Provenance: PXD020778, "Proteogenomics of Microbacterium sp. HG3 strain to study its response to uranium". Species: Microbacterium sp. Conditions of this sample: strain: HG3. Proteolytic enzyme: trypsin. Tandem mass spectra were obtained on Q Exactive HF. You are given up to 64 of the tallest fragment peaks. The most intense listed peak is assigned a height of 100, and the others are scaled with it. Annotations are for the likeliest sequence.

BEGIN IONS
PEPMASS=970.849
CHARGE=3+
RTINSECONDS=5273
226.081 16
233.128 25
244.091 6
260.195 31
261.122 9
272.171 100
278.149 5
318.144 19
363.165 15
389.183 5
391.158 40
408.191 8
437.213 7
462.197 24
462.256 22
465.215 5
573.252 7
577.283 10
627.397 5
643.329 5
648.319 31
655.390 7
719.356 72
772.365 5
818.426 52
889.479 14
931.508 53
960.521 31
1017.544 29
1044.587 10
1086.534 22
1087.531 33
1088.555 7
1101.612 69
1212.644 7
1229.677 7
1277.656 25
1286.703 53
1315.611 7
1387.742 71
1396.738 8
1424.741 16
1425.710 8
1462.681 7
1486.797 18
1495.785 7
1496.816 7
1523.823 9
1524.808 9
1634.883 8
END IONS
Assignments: internal-PY-CO (233.128) | y2 (260.195) | internal-PY (261.122) | internal-GPY (318.144) | internal-SFAG (363.165) | internal-AGPY (389.183) | internal-PYF (408.191) | y4 (462.256) | internal-GPYF (465.215) | y5 (577.283) | a5 (627.397) | y6 (648.319) | b5 (655.390) | y7 (719.356) | y8 (818.426) | b7 (889.479) | y9 (931.508) | b8 (960.521) | b9 (1017.544) | y10 (1044.587) | y11 (1101.612) | y12-NH3 (1212.644) | y12 (1229.677) | b11 (1277.656) | y13 (1286.703) | y14 (1387.742) | a12 (1396.738) | b12 (1424.741) | y15 (1486.797) | b13 (1523.823)
Best match: RKEQISFAGPYFVTGQGLLVAADSDIK
Match confidence: very high
Modified residues: none
Monoisotopic mass: 2909.5287 Da
Share of listed intensity explained: 69%
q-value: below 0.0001
Neutral mass: 2909.525 Da